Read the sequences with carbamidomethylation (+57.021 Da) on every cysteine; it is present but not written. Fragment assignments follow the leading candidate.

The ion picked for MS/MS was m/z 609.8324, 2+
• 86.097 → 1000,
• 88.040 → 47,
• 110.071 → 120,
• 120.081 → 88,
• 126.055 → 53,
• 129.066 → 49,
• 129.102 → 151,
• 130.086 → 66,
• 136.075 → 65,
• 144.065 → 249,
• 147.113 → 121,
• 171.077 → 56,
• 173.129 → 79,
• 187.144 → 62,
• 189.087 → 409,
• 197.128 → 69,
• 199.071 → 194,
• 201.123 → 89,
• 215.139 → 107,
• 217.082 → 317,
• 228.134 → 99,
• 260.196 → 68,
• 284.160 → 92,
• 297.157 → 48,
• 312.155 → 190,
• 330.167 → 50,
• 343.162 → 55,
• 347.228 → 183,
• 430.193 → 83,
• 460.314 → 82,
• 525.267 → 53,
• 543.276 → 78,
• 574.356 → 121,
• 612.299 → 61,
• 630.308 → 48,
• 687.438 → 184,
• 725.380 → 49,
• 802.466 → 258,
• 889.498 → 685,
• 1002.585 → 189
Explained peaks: 147.113 [y1], 260.196 [y2], 347.228 [y3], 460.314 [y4], 574.356 [y5], 687.438 [y6], 802.466 [y7], 889.498 [y8], 1002.585 [y9], 217.082 [b2], 330.167 [b3], 129.102 [y1-18], 130.086 [y1-17], 199.071 [b2-18], 312.155 [b3-18], 88.040 [a1], 189.087 [a2], 173.129 [int. LS-28], 187.144 [int. TL-28], 197.128 [int. TL-18], 201.123 [int. LS], 215.139 [int. TL], 228.134 [int. IN], 343.162 [int. DIN], 430.193 [int. SDIN], 86.097 [imm L/I]
Best match: DTLSDINLSIK (prob. 0.99)
Formula: C52H91N13O20
Calculated mass: 1217.6503 Da
Protein: Peptide cleavage/export ABC transporter (IGS65_006450, A0AAX1K0V4)
Protein's organism: Streptococcus mutans

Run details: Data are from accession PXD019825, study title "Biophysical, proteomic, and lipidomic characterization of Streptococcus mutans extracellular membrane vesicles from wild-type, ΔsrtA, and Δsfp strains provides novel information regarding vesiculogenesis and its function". The origin of the sample is Streptococcus mutans serotype C. Proteins were digested with trypsin. Analysis was carried out on Q Exactive HF.